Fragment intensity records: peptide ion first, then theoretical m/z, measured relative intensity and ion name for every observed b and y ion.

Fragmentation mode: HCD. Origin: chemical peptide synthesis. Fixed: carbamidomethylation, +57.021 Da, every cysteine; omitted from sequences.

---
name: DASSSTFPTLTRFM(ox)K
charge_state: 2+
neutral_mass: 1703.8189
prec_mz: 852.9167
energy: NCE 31
mz_array: [147.113,187.071,274.103,294.148,361.135,448.167,505.279,549.215,578.813,597.318,629.337,672.853,696.284,698.365,716.369,759.885,795.403,811.449,912.497,1009.550,1156.618,1257.666,1344.698,1431.730]
intensity_array: [2.0,11.0,8.0,2.0,6.0,2.0,9.0,3.0,6.0,3.0,2.0,2.0,3.0,8.0,3.0,4.0,4.0,4.0,6.0,100.0,19.0,9.0,6.0,3.0]
ann: ["y1","b2","b3","y2","b4","b5","y8(2+)","b6","y9(2+)","y4","y10(2+)","y11(2+)","b7","y5","y12(2+)","y13(2+)","y14(2+)","y6","y7","y8","y9","y10","y11","y12"]

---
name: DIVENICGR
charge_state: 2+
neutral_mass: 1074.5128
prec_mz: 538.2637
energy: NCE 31
mz_array: [175.119,229.118,232.140,328.187,392.171,424.208,457.229,505.255,571.272,619.298,684.356,748.341,847.409]
intensity_array: [2.0,73.0,8.0,11.0,25.0,4.0,2.0,15.0,2.0,68.0,1.0,100.0,96.0]
ann: ["y1","b2","y2","b3","y3","y7(2+)","b4","y4","b5","y5","b6","y6","y7"]

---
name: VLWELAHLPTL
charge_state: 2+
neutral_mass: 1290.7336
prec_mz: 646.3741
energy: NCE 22
mz_array: [132.102,213.160,233.150,330.202,399.239,443.286,481.777,528.282,530.303,540.298,580.345,580.827,596.840,641.366,651.382,712.403,764.466,849.462,893.509,962.546,1059.599,1079.588,1160.646,1192.672]
intensity_array: [9.0,47.0,4.0,43.0,12.0,13.0,7.0,15.0,8.0,100.0,12.0,30.0,11.0,10.0,24.0,8.0,23.0,14.0,33.0,61.0,2.0,86.0,15.0,5.0]
ann: ["y1","b2","y2","y3","b3","y4","b8(2+)","b4","b9(2+)","y9(2+)","y5","b10(2+)","y10(2+)","b5","y6","b6","y7","b7","y8","b8","b9","y9","b10","y10"]